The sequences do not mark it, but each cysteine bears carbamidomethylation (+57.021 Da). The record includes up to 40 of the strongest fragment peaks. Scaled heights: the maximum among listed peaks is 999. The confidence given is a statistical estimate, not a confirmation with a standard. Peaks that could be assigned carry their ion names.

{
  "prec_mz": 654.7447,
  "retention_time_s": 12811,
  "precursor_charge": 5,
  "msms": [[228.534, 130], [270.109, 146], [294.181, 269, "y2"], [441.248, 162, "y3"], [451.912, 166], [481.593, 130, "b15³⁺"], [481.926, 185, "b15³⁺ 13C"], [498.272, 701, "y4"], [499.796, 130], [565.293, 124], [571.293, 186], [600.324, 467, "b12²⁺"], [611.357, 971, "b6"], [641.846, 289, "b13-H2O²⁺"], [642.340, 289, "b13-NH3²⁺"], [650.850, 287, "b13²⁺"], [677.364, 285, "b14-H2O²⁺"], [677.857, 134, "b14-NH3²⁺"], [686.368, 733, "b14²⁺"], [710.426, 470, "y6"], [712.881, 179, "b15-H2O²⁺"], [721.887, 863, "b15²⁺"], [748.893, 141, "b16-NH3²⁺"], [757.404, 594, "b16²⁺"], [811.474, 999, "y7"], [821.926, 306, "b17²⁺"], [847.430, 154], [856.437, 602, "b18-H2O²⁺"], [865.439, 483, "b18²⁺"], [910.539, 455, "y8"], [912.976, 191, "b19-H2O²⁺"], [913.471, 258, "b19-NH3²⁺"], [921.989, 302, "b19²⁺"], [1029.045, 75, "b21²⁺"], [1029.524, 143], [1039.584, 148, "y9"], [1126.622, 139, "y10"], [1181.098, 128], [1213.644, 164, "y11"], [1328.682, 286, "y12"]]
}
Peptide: KRTGPAATTLSDTAAAESLVDSSEVTVIGFFK
Certainty: 0.99
Lower-ranked matches: none in contention
Mods: none
Elemental formula: C143H233N37O50
Error: +1.3 ppm
Share of listed intensity explained: 90%
Bonds covered: 19 of 31
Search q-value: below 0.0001
Organism: Mus musculus
Measured neutral mass: 3268.687 Da
Order taken from the database: K1-A6, A7-D12, V27-I28, F31-K32

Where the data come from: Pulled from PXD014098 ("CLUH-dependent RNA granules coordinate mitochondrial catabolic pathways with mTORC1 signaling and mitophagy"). Species: Mus musculus. The study asks how the mRNA-binding protein CLUH organises mitochondrial metabolism in liver cells in response to nutrients. Label-free proteomics compared primary hepatocytes from liver-specific Cluh knockout mice and wild-type littermates, under basal glucose-rich medium and after 2 h of HBSS starvation. Recorded for this sample: material: primary hepatocytes; genotype: liver-specific Cluh knockout. Protease: trypsin. Peptides were fragmented with HCD and the spectra were recorded on Q Exactive.